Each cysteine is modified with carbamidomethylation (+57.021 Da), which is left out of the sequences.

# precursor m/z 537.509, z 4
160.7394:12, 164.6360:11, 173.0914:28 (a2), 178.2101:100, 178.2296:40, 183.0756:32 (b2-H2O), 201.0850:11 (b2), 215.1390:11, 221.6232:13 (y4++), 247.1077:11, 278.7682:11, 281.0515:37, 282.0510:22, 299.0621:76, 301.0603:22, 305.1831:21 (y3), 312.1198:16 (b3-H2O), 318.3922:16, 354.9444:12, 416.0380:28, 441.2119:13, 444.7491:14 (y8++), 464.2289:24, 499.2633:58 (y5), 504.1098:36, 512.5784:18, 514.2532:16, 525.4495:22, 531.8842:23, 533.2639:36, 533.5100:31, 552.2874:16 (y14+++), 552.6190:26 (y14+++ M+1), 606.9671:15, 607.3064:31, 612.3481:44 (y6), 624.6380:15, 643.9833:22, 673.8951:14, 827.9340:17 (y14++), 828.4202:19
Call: EAEYSDK[GG]HGQYLIGHGTK
Reliability: probable
Chemical formula: C93H139N27O32; Monoisotopic mass: 2146.0079 Da; Bond coverage: 7 of 17; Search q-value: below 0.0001; Source protein: Ephrin type-B receptor 4 (EPHB4, P54760); Location: 571-588; Taxon: Homo sapiens; Order not fixed by the main ion series: E1-A2, E3-Y4, S5-Q10, Y11-L12, G16-K18

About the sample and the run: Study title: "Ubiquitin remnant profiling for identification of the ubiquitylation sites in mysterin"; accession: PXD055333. Sample from Homo sapiens. Experimental condition: strain: HEK293T; material: cells; extract: K-ε-GG ubiquitin remnant peptide enrichment. Cleaved with trypsin. The fragmentation method was HCD, and the measurements were made on Orbitrap Fusion Lumos.